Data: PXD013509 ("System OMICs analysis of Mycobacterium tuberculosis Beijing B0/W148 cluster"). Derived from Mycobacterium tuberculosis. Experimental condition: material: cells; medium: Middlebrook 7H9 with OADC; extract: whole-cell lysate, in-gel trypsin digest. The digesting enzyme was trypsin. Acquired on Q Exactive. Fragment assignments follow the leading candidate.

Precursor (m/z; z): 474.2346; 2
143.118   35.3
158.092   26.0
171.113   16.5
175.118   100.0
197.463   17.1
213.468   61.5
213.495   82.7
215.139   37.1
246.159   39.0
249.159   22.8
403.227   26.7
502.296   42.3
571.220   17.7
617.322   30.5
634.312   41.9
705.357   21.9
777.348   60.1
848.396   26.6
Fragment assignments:
175.118  y1
403.227  y3
502.296  y4
617.322  y5
777.348  y6
848.396  y7
171.113  b2
158.092  y1-NH3
143.118  a2
Possible identities: {"VAC(cam)DVIDR": "very strong"}
Mods: carbamidomethylation on C3
Share of listed intensity explained: 52%
Cleavages seen: 6 of 7
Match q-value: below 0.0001
Order not shown by the fragments: I6-D7